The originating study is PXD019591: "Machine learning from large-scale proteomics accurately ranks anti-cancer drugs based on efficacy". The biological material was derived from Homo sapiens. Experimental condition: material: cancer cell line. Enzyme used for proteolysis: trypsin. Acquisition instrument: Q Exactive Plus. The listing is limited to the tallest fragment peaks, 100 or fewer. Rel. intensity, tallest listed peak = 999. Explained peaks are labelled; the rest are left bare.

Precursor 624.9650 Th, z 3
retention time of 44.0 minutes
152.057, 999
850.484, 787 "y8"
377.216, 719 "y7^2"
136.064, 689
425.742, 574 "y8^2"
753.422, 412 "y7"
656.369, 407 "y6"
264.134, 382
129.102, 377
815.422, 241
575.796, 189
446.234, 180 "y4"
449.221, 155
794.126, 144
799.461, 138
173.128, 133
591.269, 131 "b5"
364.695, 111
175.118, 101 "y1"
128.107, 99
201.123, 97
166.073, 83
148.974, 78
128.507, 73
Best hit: VPS[Phospho]RAPS[Phospho]PAPPPLPSSR (prob. 90%)
Monoisotopic mass: 1871.8696 Da | Mass error: +1.9 ppm | Explained intensity: 45% | Bonds covered: 6 of 16 | Precursor neutral mass: 1871.873 Da | Order not shown by the fragments: V1-A5, P6-A9, P12-L13, P14-S16